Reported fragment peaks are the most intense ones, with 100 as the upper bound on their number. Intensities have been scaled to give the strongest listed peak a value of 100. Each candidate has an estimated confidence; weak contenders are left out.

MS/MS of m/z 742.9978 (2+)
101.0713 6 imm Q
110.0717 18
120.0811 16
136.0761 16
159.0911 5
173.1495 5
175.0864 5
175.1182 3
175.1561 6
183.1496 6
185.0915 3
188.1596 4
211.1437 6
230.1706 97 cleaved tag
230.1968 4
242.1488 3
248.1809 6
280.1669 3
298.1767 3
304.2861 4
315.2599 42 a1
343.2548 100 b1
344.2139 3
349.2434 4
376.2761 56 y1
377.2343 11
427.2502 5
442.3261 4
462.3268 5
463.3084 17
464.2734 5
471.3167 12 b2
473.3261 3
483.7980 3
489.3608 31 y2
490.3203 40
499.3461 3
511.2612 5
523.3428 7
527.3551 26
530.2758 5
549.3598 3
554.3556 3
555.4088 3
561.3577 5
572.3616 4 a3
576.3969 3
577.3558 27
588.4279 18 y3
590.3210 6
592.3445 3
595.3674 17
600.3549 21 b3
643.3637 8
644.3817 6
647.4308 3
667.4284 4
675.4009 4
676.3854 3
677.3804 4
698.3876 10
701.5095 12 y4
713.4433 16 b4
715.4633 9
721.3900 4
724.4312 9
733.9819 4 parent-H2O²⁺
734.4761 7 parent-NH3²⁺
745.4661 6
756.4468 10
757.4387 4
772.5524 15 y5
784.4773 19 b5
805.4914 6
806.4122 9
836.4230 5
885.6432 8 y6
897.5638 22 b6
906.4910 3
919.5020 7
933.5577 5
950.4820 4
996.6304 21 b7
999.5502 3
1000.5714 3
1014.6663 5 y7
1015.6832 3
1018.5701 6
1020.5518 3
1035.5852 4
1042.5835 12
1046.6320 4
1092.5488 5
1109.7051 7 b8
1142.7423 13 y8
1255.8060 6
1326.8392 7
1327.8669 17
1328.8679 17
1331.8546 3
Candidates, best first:
#1 (tmt)-LQELALVLK(tmt)	0.99
Monoisotopic mass: 1483.9743 Da
Share of listed intensity explained: 49%
Cleavages seen: 8 of 8
Observed mass: 1483.981 Da
Further peaks fit a co-eluting peptide: (tmt)-AWDVLLDHIQSAALSK(tmt), charge 3, m/z 742.43; its peaks: y2 463.31, y3 576.40, y4 647.43, y7 933.56, b7 1042.58

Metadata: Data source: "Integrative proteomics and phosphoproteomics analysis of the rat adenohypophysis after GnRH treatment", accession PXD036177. Organism(s): Rattus norvegicus. Experimental condition: material: adenohypophysis; multiplexed conditions: negative control and GnRH (gonadorelin) treated. The digestion used trypsin. Setup: Q Exactive HF, HCD.